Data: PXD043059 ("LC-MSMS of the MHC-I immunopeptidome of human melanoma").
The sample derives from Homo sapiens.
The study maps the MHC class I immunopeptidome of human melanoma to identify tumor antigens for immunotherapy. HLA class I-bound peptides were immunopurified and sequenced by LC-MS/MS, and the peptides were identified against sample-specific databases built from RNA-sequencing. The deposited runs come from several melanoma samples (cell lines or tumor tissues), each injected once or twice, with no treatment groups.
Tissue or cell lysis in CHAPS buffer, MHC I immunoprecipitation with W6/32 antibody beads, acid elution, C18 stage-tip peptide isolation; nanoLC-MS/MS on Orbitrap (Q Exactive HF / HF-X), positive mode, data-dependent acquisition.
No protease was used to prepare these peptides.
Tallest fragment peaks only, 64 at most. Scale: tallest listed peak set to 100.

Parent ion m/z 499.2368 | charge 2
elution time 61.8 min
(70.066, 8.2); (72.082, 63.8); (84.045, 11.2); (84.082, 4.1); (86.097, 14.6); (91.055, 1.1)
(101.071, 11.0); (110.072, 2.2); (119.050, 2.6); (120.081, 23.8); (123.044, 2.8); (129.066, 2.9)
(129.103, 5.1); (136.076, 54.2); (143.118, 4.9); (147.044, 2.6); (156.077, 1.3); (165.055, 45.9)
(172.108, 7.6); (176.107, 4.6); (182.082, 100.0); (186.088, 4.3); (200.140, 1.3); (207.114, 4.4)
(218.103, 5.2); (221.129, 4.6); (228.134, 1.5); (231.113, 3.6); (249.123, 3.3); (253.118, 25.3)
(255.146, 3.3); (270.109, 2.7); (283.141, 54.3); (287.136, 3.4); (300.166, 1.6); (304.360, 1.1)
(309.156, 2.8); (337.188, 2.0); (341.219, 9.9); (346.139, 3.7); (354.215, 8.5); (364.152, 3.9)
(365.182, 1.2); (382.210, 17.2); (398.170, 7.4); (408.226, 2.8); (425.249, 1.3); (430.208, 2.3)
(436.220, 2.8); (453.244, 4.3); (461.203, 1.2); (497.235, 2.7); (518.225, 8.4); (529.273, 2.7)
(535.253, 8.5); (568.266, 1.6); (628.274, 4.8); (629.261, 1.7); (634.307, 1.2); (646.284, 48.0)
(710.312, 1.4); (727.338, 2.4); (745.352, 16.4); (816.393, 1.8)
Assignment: FTDPGQVAY
Certainty: 99%
Elemental formula: C46H64N10O15; Backbone bonds with an ion: 7 of 8; Source protein: PR domain zinc finger protein 10 (PRDM10, Q9NQV6); Neutral mass: 996.459 Da
Peak annotations:
mz,ion
70.066,immonium P
72.082,immonium V
84.045,immonium Q-NH3
101.071,immonium Q
120.081,immonium F
136.076,immonium Y
182.082,y1
186.088,internal-GQ
200.140,internal-QV-CO
221.129,a2
228.134,internal-QV
231.113,b2-H2O
249.123,b2
253.118,y2
270.109,internal-DPG
283.141,internal-PGQ
346.139,b3-H2O
364.152,b3
382.210,internal-PGQV
398.170,internal-DPGQ
453.244,internal-PGQVA
461.203,b4
518.225,b5
628.274,b6-H2O
629.261,b6-NH3
646.284,b6
727.338,b7-H2O
745.352,b7
816.393,b8